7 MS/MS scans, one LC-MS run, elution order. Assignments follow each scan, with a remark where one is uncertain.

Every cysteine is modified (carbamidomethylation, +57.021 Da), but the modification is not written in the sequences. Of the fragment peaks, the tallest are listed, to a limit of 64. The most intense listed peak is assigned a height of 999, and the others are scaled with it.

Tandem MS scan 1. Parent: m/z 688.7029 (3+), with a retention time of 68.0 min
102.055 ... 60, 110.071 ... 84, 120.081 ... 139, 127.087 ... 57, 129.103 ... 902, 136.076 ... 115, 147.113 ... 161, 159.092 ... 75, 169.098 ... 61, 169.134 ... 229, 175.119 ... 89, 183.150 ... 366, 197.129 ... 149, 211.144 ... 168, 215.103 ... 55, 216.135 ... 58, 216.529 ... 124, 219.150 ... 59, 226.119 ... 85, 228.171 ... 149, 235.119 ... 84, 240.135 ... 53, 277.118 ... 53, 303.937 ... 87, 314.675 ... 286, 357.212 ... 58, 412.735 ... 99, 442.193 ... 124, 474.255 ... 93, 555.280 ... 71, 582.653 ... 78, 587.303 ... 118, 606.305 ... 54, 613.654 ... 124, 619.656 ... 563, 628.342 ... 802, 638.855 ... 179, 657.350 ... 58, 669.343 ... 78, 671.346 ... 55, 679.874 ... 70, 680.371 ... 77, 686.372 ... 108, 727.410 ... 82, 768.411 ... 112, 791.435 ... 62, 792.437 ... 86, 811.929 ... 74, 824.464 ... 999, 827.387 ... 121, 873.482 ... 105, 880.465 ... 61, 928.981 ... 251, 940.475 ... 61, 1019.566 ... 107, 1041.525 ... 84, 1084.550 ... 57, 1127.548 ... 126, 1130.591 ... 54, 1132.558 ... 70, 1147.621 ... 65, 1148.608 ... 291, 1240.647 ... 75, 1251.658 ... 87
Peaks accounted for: immonium E 102.055; y1 175.119; internal PAA 240.135; y6²⁺ 314.675; y8²⁺ 412.735; internal PAASD 442.193; b11-H2O²⁺ 555.280; y6 628.342; b13²⁺ 669.343; b6 686.372; y7 727.410; y8 824.464; y17-H2O²⁺ 880.465; b11 1127.548; b12 1240.647
Putative IDs:
- ASKPMK[Carbamyl]PAASDLPVPAEGVR - long shot
- [Carbamyl]-ASKPMKPAASDLPVPAEGVR - long shot
- ASK[Carbamyl]PMKPAASDLPVPAEGVR - long shot
The peaks do not settle the modification site.
Observed mass: 2063.087 Da

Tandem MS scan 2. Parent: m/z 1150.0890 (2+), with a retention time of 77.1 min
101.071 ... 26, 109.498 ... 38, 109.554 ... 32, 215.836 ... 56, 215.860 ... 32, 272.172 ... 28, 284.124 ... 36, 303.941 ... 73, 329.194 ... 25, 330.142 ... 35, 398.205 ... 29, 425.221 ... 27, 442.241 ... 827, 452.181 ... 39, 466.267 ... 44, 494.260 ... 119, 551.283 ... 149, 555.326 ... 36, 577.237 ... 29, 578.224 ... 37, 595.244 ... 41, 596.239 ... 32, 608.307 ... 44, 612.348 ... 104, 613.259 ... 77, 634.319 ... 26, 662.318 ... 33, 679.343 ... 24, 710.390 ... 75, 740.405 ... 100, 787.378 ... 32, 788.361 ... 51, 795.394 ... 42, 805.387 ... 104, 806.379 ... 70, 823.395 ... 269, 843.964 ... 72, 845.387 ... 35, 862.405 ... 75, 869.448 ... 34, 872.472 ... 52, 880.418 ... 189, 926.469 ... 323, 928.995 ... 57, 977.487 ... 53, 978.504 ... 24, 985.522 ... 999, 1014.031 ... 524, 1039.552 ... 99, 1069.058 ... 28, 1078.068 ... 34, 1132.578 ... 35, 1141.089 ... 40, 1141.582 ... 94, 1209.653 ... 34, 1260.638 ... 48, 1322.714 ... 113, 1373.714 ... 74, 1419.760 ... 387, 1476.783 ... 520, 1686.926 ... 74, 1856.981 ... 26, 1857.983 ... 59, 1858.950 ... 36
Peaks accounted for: immonium Q 101.071; y2 272.172; internal GP[Oxidation]P[Oxidation] 284.124; y3 329.194; b4 330.142; y4 442.241; internal P[Oxidation]P[Oxidation]GPI 494.260; internal P[Oxidation]P[Oxidation]GPIG 551.283; y5 555.326; b7-H2O 595.244; b7-NH3 596.239; y6 612.348; b7 613.259; y14²⁺ 710.390; y7 740.405; b9-H2O 805.387; b9 823.395; y17²⁺ 843.964; b10-H2O 862.405; y8 869.448; y18²⁺ 872.472; b10 880.418; y9 926.469; y19²⁺ 928.995; y20²⁺ 985.522; y21²⁺ 1014.031; y10 1039.552; y22-H2O²⁺ 1069.058; y22²⁺ 1078.068; parent-H2O²⁺ 1141.089; parent-NH3²⁺ 1141.582; y12 1209.653; y13 1322.714; b15 1373.714; y14 1419.760; y15 1476.783; y17 1686.926; y19 1856.981
Putative IDs:
- GSQGP[Oxidation]P[Oxidation]GPIGPP[Oxidation]GLIGEQGIP[Oxidation]GPR - very likely
Calculated mass: 2298.1604 Da | Backbone bonds with an ion: 19 of 23 | Protein match: Collagen alpha-3(VI) chain (Col6a3, E9PWQ3) | Observed mass: 2298.163 Da

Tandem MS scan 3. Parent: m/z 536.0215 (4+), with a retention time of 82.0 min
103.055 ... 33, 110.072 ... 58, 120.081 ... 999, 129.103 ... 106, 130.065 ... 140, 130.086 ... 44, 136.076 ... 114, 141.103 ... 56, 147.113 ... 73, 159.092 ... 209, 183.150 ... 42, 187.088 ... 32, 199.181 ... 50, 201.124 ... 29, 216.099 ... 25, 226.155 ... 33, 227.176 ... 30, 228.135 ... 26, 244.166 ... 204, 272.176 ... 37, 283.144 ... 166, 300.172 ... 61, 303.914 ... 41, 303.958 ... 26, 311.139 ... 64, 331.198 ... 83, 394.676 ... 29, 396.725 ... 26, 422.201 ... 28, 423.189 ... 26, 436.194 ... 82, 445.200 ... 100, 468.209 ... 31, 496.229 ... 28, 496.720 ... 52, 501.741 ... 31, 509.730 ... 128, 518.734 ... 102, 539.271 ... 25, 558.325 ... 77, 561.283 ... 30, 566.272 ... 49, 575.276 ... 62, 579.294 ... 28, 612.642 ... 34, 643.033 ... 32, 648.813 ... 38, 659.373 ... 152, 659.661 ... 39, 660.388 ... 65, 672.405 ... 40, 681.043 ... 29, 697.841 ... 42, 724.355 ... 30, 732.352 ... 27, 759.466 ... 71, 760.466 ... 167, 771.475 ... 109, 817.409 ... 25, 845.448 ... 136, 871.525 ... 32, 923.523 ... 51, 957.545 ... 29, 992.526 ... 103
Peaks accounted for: immonium H 110.072; immonium F 120.081; y1-H2O 129.103; y1-NH3 130.086; y1 147.113; immonium W 159.092; internal LS 201.124; internal TN 216.099; y2-H2O 226.155; internal IN 228.135; y2 244.166; y3 331.198; b9²⁺ 468.209; b10-H2O²⁺ 509.730; b10²⁺ 518.734; y5 558.325; b11-H2O²⁺ 566.272; b11²⁺ 575.276; b12²⁺ 648.813; y6 659.373; y7 845.448; y8 992.526
Putative IDs:
- FN[Deamidated]GGGHINHTIFWTNLSPK - very likely
- FNGGGHIN[Deamidated]HTIFWTNLSPK - long shot
The peaks do not settle the modification site.
Calculated mass: 2140.0490 Da | Backbone bonds with an ion: 9 of 18 | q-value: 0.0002 | Protein match: Superoxide dismutase [Mn], mitochondrial (Sod2, P09671) | Observed mass: 2140.057 Da

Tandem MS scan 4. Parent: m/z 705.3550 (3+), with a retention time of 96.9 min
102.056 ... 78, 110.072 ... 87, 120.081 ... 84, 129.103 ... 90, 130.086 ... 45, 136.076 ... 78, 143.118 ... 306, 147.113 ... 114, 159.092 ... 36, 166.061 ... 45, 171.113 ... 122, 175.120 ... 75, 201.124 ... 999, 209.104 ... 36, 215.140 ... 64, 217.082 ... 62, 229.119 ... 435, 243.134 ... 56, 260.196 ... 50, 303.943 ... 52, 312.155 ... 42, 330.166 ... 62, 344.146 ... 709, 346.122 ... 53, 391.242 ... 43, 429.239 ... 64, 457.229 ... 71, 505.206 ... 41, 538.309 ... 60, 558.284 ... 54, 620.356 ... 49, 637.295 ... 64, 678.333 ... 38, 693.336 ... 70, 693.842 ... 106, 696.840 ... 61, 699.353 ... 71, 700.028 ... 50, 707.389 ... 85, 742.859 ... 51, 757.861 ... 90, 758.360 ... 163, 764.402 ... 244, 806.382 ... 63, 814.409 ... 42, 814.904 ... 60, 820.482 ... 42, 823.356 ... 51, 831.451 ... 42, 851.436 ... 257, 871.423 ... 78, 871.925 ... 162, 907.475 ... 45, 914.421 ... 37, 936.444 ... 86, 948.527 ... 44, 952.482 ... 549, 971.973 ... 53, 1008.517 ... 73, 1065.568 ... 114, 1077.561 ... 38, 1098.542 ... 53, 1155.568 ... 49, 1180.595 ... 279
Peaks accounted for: immonium E 102.056; immonium H 110.072; immonium F 120.081; b1 166.061; y1 175.120; parent-H2O³⁺ 699.353; y5 707.389; y6 820.482; b7 823.356; y14-H2O²⁺ 851.436; b8 936.444; y7 948.527; y8 1077.561
Putative IDs:
- [Formyl]-HTQAVEELTEQLEQFKR - long shot
Observed mass: 2113.043 Da

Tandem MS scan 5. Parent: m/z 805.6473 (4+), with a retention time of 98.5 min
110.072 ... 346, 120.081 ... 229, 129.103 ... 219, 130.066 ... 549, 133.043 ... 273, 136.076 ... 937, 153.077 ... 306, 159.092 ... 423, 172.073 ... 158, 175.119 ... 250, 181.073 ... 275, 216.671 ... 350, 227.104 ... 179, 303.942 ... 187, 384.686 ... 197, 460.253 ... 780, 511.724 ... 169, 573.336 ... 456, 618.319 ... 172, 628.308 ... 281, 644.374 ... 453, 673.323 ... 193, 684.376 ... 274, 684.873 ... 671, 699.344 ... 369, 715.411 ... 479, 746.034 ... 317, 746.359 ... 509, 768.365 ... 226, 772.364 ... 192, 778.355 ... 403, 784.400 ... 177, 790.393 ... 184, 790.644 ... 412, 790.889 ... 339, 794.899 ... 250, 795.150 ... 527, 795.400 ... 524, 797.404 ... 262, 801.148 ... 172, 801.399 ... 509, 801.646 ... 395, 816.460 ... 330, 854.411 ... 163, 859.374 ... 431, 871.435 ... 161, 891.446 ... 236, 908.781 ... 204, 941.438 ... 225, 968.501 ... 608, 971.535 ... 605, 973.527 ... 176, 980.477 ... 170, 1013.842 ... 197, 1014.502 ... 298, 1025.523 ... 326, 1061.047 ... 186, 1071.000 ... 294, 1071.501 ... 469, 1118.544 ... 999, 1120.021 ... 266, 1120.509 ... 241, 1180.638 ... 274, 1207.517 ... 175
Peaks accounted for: immonium H 110.072; immonium F 120.081; immonium C(cam) 133.043; immonium Y 136.076; a1 153.077; y1 175.119; b1 181.073; y5 618.319; y18³⁺ 746.034; b6 772.364; y6 778.355; parent-H2O⁴⁺ 801.148; parent-NH3⁴⁺ 801.399; parent-NH3⁴⁺ iso1 801.646; b7 871.435; y7 891.446; y22³⁺ 908.781; y15²⁺ 941.438; y25³⁺ 1013.842; y18²⁺ 1118.544
Putative IDs:
- [Carbamyl]-HTTIFEVLPEKADRDQYELLCLDNTR - long shot
Observed mass: 3218.560 Da

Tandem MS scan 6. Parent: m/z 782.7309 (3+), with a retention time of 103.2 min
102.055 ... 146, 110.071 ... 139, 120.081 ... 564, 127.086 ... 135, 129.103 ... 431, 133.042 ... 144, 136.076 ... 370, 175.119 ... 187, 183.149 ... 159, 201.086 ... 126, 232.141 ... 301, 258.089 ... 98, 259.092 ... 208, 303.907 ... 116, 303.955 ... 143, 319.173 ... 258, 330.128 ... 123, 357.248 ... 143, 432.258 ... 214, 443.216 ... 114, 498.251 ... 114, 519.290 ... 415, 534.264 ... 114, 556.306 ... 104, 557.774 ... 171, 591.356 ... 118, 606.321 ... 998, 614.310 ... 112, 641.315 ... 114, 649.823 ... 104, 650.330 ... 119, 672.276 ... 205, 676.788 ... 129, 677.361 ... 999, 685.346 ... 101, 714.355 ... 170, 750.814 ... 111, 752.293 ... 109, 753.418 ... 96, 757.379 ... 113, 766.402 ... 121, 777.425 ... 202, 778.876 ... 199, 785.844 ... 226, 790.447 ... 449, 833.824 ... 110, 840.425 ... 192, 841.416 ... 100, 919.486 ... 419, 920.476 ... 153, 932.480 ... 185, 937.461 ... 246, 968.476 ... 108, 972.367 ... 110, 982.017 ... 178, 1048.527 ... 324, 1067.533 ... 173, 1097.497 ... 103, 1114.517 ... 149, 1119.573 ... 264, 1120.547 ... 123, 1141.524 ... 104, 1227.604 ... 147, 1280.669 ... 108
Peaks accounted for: immonium E 102.055; y1 175.119; internal AE 201.086; y2 232.141; internal EE 259.092; y3 319.173; internal AEE 330.128; y4 432.258; internal EELA 443.216; y5 519.290; b5 556.306; b9²⁺ 557.774; y6 606.321; b10²⁺ 614.310; b11-NH3²⁺ 641.315; y7 677.361; b6 685.346; b12²⁺ 714.355; b13²⁺ 778.876; y8 790.447; y9 919.486; b8-NH3 968.476; y10 1048.527; y11 1119.573
Putative IDs:
- KQADLEK[Carbamyl]EELAEELASSLSGR - very likely
Calculated mass: 2345.1710 Da | Backbone bonds with an ion: 14 of 20 | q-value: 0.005 | Protein match: Myosin-11 (Myh11, O08638) | Observed mass: 2345.171 Da

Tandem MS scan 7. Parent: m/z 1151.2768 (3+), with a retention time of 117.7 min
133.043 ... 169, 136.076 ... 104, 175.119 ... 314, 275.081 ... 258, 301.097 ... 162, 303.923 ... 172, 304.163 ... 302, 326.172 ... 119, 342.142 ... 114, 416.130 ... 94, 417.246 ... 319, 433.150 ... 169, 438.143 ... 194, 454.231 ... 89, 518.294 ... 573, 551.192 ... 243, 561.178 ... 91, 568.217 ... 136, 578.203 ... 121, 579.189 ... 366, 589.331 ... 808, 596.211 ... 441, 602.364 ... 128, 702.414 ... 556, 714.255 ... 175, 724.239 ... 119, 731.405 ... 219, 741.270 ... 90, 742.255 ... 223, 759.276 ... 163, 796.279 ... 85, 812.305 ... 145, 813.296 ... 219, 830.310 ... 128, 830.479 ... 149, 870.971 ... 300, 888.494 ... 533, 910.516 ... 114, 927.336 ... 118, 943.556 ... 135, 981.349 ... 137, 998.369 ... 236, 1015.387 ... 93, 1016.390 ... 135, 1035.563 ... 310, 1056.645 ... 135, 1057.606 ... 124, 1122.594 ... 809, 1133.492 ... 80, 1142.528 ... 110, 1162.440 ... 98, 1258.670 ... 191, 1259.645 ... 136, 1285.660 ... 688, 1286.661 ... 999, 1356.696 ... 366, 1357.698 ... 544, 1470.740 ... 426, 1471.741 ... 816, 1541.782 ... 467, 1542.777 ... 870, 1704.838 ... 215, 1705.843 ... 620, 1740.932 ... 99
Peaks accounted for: immonium C(cam) 133.043; y1 175.119; y6 602.364; y7 731.405; y8 830.479; y16²⁺ 870.971; b8 910.516; y9 943.556; y10 1056.645; b11 1258.670; y16 1740.932
Putative IDs:
- KPVNVQMLFSNPLDQPVN[Deamidated]NCVLLVEGSGLLR - toss-up
- KPVNVQMLFSNPLDQPVNN[Deamidated]CVLLVEGSGLLR - long shot
The peaks do not settle the modification site.
Protein match: Protein-glutamine gamma-glutamyltransferase E (Tgm3, Q08189) | Observed mass: 3450.809 Da

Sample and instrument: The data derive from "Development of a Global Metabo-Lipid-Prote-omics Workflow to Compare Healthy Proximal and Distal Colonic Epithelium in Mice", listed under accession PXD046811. The biological material was derived from Mus musculus. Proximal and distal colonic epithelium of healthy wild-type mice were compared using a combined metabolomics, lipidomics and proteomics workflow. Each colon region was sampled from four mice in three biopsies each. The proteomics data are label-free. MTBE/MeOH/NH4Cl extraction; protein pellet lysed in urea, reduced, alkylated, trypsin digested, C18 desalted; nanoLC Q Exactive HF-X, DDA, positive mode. Proteolytic enzyme: trypsin. Acquisition: HCD on Q Exactive HF-X.